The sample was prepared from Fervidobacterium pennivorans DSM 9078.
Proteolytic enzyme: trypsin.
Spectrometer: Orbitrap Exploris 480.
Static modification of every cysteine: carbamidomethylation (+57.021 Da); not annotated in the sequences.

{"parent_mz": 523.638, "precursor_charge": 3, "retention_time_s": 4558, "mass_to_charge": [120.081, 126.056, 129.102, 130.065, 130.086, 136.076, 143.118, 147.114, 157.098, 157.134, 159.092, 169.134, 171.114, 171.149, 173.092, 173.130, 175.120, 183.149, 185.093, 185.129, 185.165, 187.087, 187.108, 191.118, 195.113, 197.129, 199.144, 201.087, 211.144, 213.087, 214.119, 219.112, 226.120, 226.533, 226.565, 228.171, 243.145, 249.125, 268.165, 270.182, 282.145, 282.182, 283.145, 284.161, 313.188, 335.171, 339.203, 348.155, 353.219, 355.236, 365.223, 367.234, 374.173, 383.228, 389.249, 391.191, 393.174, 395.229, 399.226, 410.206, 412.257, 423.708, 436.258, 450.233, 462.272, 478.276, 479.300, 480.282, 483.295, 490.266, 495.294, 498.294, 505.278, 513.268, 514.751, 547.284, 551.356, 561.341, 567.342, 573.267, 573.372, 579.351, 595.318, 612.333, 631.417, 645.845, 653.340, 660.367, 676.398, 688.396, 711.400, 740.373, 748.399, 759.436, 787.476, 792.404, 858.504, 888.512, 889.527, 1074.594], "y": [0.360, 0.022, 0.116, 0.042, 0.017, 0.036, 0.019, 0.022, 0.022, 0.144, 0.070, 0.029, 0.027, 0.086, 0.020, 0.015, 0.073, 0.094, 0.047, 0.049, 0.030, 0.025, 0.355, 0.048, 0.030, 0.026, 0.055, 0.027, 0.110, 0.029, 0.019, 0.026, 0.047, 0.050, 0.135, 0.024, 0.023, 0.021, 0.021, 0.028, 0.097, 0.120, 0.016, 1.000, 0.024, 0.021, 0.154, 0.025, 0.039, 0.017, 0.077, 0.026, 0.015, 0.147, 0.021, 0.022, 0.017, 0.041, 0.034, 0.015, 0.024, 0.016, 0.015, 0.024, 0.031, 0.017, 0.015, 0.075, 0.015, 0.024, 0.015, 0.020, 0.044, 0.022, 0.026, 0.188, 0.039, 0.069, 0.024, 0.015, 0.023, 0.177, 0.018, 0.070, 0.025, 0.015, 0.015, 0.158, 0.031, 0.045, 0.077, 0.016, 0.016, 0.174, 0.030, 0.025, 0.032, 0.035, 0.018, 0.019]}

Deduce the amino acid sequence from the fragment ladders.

From precursor m/z 523.638 and charge 3+, the neutral mass comes to 1567.892 Da.

y ladder from the C-terminus, baseline water + proton = 19.018:
y1 175.120: +156.102 = R
y3 391.191: +216.071 = perhaps D + T, or E + S (order unknown)
y4 490.266: +99.075 = V
y5 547.284: +57.018 = G
y6 660.367: +113.083 = L/I
y7 759.436: +99.069 = V
y8 858.504: +99.068 = V
Delta mass, final y ion to intact peptide (MH+): 710.40 = an unassigned stretch

b series, read from the N-terminus, starting from a proton (1.007):
b2 199.144: +198.137 = possibly V + V
b4 399.226: +200.082 = perhaps A + E (order unknown)
b5 498.294: +99.068 = V
b6 612.333: +114.039 = N
b7 711.400: +99.067 = V

So far the sequence reads <gap 198.137><gap 200.082>VNVVVLGV<gap 216.071>R, with masses in place of the unread parts. L stands for leucine or isoleucine, which have the same mass.

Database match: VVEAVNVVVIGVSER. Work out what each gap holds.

Gap 198.137 -> VV (198.137)
Gap 200.082 -> EA (200.080)
Gap 216.071 -> SE (216.075)
Whole peptide: calculated 1567.893 Da, measured 1567.892.

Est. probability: 99%
Peak assignments:
175.120  y1
391.191  y3
490.266  y4
547.284  y5
660.367  y6
759.436  y7
858.504  y8
479.300  y9(2+)
199.144  b2
399.226  b4
498.294  b5
612.333  b6
711.400  b7
374.173  y3-NH3
480.282  b5-H2O
595.318  b6-NH3
171.149  a2
Probable second peptide in the scan: FAEFWTVDAINKK, charge 3, m/z 523.61; its peaks: y1 147.114, b2 219.112, b3 348.155, y3 389.249, y5 573.372, y6 688.396, y8 888.512, y9 1074.594